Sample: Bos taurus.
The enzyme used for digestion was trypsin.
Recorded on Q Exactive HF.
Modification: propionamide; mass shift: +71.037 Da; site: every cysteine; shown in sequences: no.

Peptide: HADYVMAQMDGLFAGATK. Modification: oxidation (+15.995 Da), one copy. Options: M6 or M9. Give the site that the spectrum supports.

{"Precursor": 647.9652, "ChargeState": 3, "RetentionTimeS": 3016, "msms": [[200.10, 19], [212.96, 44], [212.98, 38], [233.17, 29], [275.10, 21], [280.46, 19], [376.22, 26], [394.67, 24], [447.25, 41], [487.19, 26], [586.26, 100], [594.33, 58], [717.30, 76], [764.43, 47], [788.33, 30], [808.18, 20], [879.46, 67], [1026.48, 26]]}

b6 at 717.30, b7 at 788.33 and y10 at 1026.48 can be matched with the modification on M9, but not with it on M6. Position of the modification: M9. Written out: HADYVMAQM[Oxidation]DGLFAGATK.

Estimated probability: 99%
Explained peaks: [(200.10, "internal AQ"), (376.22, "y4"), (394.67, "b7++"), (447.25, "y5"), (487.19, "b4"), (586.26, "b5"), (594.33, "y6"), (717.30, "b6"), (764.43, "y8"), (788.33, "b7"), (879.46, "y9"), (1026.48, "y10")]